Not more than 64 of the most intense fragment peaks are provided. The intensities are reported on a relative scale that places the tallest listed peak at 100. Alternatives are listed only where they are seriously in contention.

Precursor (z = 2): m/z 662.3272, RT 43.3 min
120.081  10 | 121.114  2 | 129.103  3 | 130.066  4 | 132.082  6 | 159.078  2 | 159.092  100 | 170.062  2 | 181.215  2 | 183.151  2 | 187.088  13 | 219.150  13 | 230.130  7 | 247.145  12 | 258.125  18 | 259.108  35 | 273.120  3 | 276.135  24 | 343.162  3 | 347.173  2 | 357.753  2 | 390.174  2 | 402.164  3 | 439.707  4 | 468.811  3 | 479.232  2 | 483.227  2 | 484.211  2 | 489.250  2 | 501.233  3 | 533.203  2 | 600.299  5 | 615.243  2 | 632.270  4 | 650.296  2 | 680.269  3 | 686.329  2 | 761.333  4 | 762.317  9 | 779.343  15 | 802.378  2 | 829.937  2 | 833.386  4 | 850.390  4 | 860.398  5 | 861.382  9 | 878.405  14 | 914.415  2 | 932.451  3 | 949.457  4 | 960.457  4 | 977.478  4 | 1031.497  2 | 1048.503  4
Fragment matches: {"159.092": "imm W", "276.135": "y2", "258.125": "y2-H2O", "779.343": "b7", "878.405": "b8", "219.150": "a2", "247.145": "b2", "120.081": "imm F", "861.382": "b8-NH3", "762.317": "b7-NH3", "860.398": "b8-H2O", "977.478": "b9", "1048.503": "b10", "960.457": "b9-NH3", "761.333": "b7-H2O", "402.164": "int(TGNE)", "273.120": "int(TGN)", "343.162": "int(NEV)", "347.173": "y3", "1031.497": "b10-NH3", "479.232": "b4", "159.078": "int(TG)", "650.296": "b6"}
Sequence: VFMTGNEVVAWA (99%)
Mass error: +5.2 ppm
Explained intensity: 66%
Precursor neutral mass: 1322.640 Da

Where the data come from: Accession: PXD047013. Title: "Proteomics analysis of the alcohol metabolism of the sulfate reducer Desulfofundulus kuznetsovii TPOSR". The biological source of the sample is Desulfofundulus sp. TPOSR. Conditions of this sample: strain: TPOSR (DSM 110707); genome: GCF_011393055.1; material: cells; treatment: lactate (20 mM) as electron donor; time: mid-exponential phase. Proteins were digested with trypsin. The peptide ions were fragmented by HCD; the mass spectrometer was Orbitrap Exploris 480.